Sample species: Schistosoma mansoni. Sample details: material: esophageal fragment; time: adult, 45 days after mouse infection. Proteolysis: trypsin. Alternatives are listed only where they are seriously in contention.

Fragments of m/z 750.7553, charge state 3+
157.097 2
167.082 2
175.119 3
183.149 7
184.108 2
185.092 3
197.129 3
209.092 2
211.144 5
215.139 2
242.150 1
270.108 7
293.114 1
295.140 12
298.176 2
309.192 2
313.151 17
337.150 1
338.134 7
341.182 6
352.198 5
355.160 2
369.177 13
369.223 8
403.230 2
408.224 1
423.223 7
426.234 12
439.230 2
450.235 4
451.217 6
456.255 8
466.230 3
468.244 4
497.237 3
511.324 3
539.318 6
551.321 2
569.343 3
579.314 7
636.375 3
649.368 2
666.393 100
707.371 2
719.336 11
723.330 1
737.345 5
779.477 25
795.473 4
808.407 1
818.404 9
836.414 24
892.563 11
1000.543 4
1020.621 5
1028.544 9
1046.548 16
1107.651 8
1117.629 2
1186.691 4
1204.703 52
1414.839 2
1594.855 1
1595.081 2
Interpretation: QPEIPGDVPIPSQLLPISPPR (0.99)
Elemental formula: C103H168N26O30 | Matched intensity: 90% | Bond coverage: 14 of 20 | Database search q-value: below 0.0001 | Observed mass: 2249.244 Da | Stretches of unproven order: Q1-E3, P5-D7, P9-I10
Fragment annotation:
| m/z | ion |
|---|---|
| 175.119 | y1 |
| 369.223 | y3 |
| 456.255 | y4 |
| 569.343 | y5 |
| 666.393 | y6 |
| 779.477 | y7 |
| 892.563 | y8 |
| 1020.621 | y9 |
| 1107.651 | y10 |
| 1204.703 | y11 |
| 1414.839 | y13 |
| 355.160 | b3 |
| 468.244 | b4 |
| 737.345 | b7 |
| 836.414 | b8 |
| 1046.548 | b10 |
| 352.198 | y3-NH3 |
| 439.230 | y4-NH3 |
| 649.368 | y6-NH3 |
| 1186.691 | y11-H2O |
| 209.092 | b2-NH3 |
| 337.150 | b3-H2O |
| 338.134 | b3-NH3 |
| 450.235 | b4-H2O |
| 451.217 | b4-NH3 |
| 719.336 | b7-H2O |
| 818.404 | b8-H2O |
| 1028.544 | b10-H2O |
| 157.097 | int PS-CO |
| 167.082 | int PS-H2O |
| 183.149 | int IP-CO |
| 185.092 | int PS |
| 197.129 | int VP |
| 211.144 | int IP |
| 242.150 | int QL |
| 270.108 | int PGD |
| 295.140 | int PSQ-H2O |
| 298.176 | int IPS |
| 313.151 | int PSQ |
| 369.177 | int PGDV |
| 426.234 | int IPSQ |
| 466.230 | int PGDVP |
| 539.318 | int PSQLL |
| 579.314 | int PGDVPI |
| 636.375 | int PIPSQL |